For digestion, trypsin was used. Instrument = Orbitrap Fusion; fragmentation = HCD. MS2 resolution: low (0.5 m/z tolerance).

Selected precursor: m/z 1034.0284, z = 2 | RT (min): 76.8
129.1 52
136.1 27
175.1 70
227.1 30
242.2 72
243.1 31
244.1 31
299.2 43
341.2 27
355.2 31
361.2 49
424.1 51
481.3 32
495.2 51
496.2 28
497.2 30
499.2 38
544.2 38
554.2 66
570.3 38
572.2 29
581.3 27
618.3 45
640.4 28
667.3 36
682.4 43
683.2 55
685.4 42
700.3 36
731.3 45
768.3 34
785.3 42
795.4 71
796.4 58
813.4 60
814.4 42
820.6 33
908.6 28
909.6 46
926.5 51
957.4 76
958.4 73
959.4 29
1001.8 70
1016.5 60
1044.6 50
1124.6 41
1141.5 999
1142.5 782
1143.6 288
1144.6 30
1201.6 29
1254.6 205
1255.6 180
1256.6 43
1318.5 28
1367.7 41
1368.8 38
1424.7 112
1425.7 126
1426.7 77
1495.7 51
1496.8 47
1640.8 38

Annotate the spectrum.
175.1 y1, 361.2 y2, 618.3 y4, 731.3 y5, 957.4 y7, 1044.6 y8, 1141.5 y9, 1254.6 y10, 1367.7 y11, 1424.7 y12, 1495.7 y13, 820.6 y15++, 242.2 b2, 299.2 b3, 572.2 b6, 700.3 b8, 813.4 b9, 926.5 b10, 554.2 b6-H2O, 682.4 b8-H2O, 683.2 b8-NH3, 795.4 b9-H2O, 908.6 b10-H2O, 909.6 b10-NH3, 544.2 a6, 785.3 a9, 1142.5 y9 isotope, 1255.6 y10 isotope, 1368.8 y11 isotope, 1496.8 y13 isotope

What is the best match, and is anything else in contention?
LQGEGSAGLIPSPELQEWR
Chance of being right: 99%

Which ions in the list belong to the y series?
y1, y2, y4, y5, y7, y8, y9, y10, y11, y12, y13 and y15.

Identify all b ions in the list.
b2, b3, b6, b8, b9 and b10.

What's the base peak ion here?
That peak, m/z 1141.5, is y9: the last 9 residues (PSPELQEWR), charge 1+.